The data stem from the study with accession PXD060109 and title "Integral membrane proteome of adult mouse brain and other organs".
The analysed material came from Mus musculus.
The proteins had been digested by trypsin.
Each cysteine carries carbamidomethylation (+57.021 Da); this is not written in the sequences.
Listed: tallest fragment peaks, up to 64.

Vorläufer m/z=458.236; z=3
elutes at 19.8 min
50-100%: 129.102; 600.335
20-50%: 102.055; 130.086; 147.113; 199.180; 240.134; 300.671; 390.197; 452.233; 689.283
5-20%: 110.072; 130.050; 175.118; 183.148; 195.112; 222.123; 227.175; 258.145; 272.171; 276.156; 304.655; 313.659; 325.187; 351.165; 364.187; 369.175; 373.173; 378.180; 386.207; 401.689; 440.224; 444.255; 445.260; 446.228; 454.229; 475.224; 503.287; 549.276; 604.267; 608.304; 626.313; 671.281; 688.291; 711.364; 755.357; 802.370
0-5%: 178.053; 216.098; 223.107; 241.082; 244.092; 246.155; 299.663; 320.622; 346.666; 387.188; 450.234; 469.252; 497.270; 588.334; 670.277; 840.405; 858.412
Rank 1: EKEKEEPLNEK
Estimated probability: 99%
PTMs: none | Chemical formula: C58H97N15O23 | Calculated monoisotopic mass: 1371.6882 Da | Intensity explained: 63% | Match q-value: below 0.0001 | Species: Mus musculus | Measured neutral mass: 1371.686 Da
What each peak is: 102.055 a1 | 129.102 y1-18 | 130.086 y1-17 | 147.113 y1 | 216.098 int(NE-28) | 240.134 b2-18 | 244.092 int(NE) | 258.145 b2 | 276.156 y2 | 300.671 y5^2+ | 313.659 b5-18^2+ | 325.187 int(PLN) | 369.175 b3-18 | 373.173 y3-17 | 378.180 b6-18^2+ | 387.188 b3 | 390.197 y3 | 452.233 precursor-18^3+ | 454.229 int(EPLN) | 497.270 b4-18 | 503.287 y4 | 549.276 b9^2+ | 600.335 y5 | 626.313 b5-18 | 711.364 y6-18 | 755.357 b6-18 | 840.405 y7-18 | 858.412 y7